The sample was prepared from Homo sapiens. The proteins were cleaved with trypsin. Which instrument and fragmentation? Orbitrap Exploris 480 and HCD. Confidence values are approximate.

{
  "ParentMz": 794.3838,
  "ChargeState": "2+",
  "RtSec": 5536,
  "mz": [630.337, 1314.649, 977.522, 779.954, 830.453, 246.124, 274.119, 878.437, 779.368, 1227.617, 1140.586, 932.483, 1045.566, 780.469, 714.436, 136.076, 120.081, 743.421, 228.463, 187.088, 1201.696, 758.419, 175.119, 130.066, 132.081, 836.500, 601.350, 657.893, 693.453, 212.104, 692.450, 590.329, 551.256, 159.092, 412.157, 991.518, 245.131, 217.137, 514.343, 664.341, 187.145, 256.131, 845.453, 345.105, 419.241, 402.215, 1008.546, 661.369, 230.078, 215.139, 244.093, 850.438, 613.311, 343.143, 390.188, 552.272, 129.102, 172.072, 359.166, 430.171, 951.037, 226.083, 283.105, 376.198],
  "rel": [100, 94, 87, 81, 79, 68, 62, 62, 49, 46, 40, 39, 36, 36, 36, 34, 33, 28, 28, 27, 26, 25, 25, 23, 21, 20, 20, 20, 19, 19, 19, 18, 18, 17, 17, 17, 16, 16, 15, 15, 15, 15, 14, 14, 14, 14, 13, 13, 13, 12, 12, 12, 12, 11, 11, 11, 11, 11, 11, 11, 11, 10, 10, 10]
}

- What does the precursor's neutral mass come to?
  1586.753 Da; that is (m/z − 1.00728) times 2.

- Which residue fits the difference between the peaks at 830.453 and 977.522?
  Here the gap is 147.069, a match for phenylalanine (F) with its residue mass of 147.068.

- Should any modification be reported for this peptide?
  Negative.

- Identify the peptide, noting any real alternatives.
  SWSSYFSLPNPFR
Estimated confidence: almost certain

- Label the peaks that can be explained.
  imm(F) = 120.081; imm(Y) = 136.076; imm(W) = 159.092; y1 = 175.119; internal PN = 212.104; internal PF = 245.131; a2 = 246.124; b2 = 274.119; b3-H2O = 343.143; y3-NH3 = 402.215; y3 = 419.241; b4-H2O = 430.171; y5-NH3 = 613.311; y5 = 630.337; y6 = 743.421; y7 = 830.453; y8 = 977.522; y9 = 1140.586; y10 = 1227.617; y11 = 1314.649

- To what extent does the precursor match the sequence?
  The m/z should be 794.3832 in theory, so the error is +0.8 ppm.

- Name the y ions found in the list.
  y1, y3, y5, y6, y7, y8, y9, y10 and y11.

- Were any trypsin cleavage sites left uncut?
  No missed cleavages.

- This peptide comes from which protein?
  Insulin receptor substrate 4 (IRS4, O14654), residues 804 to 816.